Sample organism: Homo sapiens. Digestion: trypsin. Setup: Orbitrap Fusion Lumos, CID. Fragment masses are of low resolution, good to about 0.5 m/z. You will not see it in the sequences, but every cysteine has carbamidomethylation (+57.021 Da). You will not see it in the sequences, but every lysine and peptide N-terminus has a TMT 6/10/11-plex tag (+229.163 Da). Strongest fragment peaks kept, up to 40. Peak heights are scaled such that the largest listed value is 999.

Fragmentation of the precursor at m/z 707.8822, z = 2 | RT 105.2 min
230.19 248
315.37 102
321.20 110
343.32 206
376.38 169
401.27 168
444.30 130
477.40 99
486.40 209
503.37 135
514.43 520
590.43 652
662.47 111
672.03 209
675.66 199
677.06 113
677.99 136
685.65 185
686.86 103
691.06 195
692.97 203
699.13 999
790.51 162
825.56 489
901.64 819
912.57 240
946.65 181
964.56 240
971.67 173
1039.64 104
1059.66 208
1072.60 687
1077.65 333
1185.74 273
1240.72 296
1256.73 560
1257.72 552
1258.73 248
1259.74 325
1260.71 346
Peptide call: LCSLSSSLYR
Certainty: 0.99
Modifications: only the fixed ones | Calculated monoisotopic mass: 1413.7489 Da | Mass error: +0.7 ppm | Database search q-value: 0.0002
Peak labels: 315.37 is a(1), 321.20 is y(2)-NH3, 343.32 is b(1), 503.37 is b(2), 590.43 is b(3), 699.13 is parent-H2O(2+), 790.51 is b(5), 825.56 is y(7), 912.57 is y(8), 946.65 is b(7)-H2O, 964.56 is b(7), 1059.66 is b(8)-H2O, 1072.60 is y(9), 1077.65 is b(8), 1240.72 is b(9)